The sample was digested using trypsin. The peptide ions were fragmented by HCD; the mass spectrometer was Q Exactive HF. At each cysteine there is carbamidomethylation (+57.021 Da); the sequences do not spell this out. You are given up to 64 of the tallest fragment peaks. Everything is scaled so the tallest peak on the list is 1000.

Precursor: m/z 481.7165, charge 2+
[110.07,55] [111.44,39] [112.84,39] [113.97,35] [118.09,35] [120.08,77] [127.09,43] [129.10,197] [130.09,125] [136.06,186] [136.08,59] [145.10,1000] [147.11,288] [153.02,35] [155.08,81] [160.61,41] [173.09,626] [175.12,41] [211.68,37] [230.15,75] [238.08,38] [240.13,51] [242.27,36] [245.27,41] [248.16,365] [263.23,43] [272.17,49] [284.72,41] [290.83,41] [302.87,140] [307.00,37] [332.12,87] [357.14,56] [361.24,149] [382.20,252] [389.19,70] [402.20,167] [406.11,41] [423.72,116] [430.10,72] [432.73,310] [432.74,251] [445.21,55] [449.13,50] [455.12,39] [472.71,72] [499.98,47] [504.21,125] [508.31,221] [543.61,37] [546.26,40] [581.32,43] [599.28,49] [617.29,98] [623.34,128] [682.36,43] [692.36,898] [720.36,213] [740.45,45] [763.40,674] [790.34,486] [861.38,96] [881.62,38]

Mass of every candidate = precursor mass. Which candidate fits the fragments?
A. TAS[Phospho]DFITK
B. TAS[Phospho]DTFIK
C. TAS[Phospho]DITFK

A

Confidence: 99%
Fragment annotation: immonium F (120.08); y1-H2O (129.10); y1-NH3 (130.09); a2 (145.10); y1 (147.11); b2-H2O (155.08); b2 (173.09); y2-H2O (230.15); y2 (248.16); b4-H3PO4 (357.14); y3 (361.24); y7-H3PO4++ (382.20); S[Phospho]DF internal (430.10); precursor-H3PO4++ (432.73); b4 (455.12); precursor-H2O++ (472.71); b5-H3PO4 (504.21); y4 (508.31); b6-H3PO4 (617.29); y5 (623.34); y6-H3PO4 (692.36); y7-H3PO4 (763.40); y6 (790.34); y7 (861.38)